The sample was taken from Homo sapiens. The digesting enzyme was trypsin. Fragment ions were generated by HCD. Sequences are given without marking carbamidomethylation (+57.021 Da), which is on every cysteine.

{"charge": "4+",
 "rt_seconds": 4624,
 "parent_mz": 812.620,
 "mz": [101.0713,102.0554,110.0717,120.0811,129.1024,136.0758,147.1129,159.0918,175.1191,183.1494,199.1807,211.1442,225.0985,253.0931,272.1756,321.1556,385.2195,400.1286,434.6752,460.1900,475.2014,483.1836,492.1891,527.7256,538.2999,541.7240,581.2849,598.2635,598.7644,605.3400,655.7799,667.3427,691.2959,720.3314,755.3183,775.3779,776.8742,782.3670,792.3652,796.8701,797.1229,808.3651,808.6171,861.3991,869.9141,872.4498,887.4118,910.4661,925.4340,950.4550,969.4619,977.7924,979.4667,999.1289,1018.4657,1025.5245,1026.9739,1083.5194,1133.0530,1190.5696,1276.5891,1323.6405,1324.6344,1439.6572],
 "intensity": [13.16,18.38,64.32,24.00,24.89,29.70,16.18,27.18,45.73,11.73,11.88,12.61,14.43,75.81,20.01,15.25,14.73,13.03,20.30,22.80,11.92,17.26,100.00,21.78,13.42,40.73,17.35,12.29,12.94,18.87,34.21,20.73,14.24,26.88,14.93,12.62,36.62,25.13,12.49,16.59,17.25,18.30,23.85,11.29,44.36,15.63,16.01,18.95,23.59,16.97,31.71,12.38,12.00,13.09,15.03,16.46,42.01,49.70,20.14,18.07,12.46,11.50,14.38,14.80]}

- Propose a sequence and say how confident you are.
  DHM(ox)VTMHDVLDAQWLYDNHKDESYLR, probability 95%

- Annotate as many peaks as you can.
  175.1191 is y1; 538.2999 is y4; 667.3427 is y5; 782.3670 is y6; 910.4661 is y7; 581.2849 is y9++; 1276.5891 is y10; 1439.6572 is y11; 720.3314 is y11++; 776.8742 is y12++; 869.9141 is y13++; 969.4619 is y15++; 1026.9739 is y16++; 1083.5194 is y17++; 1133.0530 is y18++; 1190.5696 is y19++; 999.1289 is y24+++; 253.0931 is b2; 400.1286 is b3; 434.6752 is b7++; 492.1891 is b8++; 541.7240 is b9++; 598.2635 is b10++; 655.7799 is b11++; 691.2959 is b12++; 861.3991 is y13-NH3++; 925.4340 is y14-NH3++; 1018.4657 is y16-NH3++; 483.1836 is b8-H2O++; 225.0985 is a2; 808.3651 is precursor-NH3++++; 101.0713 is imm Q; 102.0554 is imm E; 110.0717 is imm H; 136.0758 is imm Y; 159.0918 is imm W; 598.7644 is b10++ iso1; 808.6171 is precursor-NH3++++ iso1

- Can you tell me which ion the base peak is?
  Peak m/z 492.1891 -> b8++: the first 8 residues (DHMVTMHD), charge 2+.

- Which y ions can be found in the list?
  y1, y4, y5, y6, y7, y9, y10, y11, y12, y13, y15, y16, y17, y18, y19 and y24.

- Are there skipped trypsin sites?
  Cleavage was missed after K20, for a total of 1.

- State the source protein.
  H/ACA ribonucleoprotein complex subunit DKC1 (DKC1, O60832), residues 258 to 283.